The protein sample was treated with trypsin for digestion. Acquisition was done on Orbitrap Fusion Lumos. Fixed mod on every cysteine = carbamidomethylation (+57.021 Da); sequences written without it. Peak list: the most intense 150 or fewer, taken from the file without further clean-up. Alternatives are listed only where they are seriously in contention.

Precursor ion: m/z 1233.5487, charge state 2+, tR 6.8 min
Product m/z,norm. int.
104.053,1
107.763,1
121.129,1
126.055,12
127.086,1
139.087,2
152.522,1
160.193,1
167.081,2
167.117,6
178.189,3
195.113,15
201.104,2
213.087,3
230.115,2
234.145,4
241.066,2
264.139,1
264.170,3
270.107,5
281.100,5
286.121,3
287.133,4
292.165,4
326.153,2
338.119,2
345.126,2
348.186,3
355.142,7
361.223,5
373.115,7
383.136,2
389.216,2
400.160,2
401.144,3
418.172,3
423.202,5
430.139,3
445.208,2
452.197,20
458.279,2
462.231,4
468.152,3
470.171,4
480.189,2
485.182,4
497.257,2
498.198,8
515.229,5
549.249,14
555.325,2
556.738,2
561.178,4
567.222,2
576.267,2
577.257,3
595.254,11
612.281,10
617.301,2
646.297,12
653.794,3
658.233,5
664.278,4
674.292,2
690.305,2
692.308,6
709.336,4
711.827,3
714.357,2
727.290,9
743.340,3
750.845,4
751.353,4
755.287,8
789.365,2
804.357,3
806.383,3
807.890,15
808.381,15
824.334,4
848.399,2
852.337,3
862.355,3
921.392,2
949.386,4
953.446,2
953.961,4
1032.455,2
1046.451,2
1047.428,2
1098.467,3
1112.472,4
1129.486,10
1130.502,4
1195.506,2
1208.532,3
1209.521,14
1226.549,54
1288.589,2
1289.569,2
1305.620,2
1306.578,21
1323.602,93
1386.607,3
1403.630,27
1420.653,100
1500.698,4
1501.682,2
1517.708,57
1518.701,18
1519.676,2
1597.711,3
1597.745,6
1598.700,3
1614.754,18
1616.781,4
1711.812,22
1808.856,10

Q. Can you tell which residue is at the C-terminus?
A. The residue is lysine (K).

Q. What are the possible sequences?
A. {"MGPDCPPPPPPPPPNNNNNNNSK": 0.99}

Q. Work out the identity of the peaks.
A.
104.053	immonium M
167.117	int. PP-CO
195.113	int. PP
213.087	int. PD
234.145	y2
270.107	int. GPD
286.121	b3
292.165	int. PPP
348.186	y3
355.142	int. CPP
373.115	int. PDC
383.136	b4-H2O
389.216	int. PPPP
401.144	b4
430.139	int. GPDC
445.208	y4-NH3
452.197	int. CPPP
462.231	y4
470.171	int. PDCP
561.178	b5
567.222	int. PDCPP
576.267	y5
617.301	int. PPPPNN
653.794	y12-NH3²⁺
658.233	b6
664.278	int. PDCPPP
690.305	y6
727.290	a7
750.845	y14-NH3²⁺
751.353	y14-NH3²⁺ M+1
755.287	b7
804.357	y7
807.890	y15²⁺
852.337	b8
921.392	a9
949.386	b9
953.446	y18²⁺
1032.455	y9
1046.451	b10
1112.472	y10-NH3
1129.486	y10
1208.532	y11-H2O
1209.521	y11-NH3
1226.549	y11
1306.578	y12-NH3
1323.602	y12
1403.630	y13-NH3
1420.653	y13
1500.698	y14-NH3
1517.708	y14
1518.701	y14 M+1
1597.745	y15-NH3
1614.754	y15
1711.812	y16
1808.856	y17